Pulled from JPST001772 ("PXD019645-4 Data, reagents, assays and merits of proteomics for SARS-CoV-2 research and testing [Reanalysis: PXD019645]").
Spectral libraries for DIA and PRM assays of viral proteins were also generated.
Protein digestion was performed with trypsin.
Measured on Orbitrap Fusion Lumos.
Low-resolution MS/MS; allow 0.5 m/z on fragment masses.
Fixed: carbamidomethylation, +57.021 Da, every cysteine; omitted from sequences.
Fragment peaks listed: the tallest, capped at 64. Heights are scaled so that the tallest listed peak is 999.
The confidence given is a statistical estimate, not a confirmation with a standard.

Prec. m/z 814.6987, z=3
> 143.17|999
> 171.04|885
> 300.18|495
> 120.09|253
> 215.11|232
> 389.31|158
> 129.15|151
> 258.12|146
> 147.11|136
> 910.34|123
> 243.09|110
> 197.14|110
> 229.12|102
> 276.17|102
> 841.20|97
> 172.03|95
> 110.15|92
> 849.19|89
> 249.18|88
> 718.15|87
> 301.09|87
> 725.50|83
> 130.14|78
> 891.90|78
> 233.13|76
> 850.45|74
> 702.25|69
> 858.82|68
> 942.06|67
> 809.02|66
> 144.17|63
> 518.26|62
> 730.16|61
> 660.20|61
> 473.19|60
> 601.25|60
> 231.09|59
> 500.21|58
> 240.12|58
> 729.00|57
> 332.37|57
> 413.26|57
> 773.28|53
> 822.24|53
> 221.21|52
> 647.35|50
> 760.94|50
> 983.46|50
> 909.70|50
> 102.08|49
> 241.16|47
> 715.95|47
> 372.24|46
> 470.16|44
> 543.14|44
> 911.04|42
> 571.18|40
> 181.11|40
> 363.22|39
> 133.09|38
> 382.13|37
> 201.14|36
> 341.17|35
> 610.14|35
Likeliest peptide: AVEIFTTCAHM(+15.99)ICNMEELEK
ID confidence: more likely than not
Alternatives: AVEIFTTCAHMICNM(+15.99)EELEK - less likely
Peaks accounted for (top candidate): y1 +K = 147.11, y2 +E = 276.17, y3 +L = 389.31, y4 +E = 518.26, y5 +E = 647.35, y11^2 = 725.50, y12^2 +A = 760.94, y13^2 +C = 841.20, y15^2 +TT = 942.06, b2 +AV = 171.04, b3 +E = 300.18, b4 +I = 413.26, y1-H2O = 129.15, y2-H2O = 258.12, y3-NH3 = 372.24, a2 = 143.17, immonium H = 110.15, immonium F = 120.09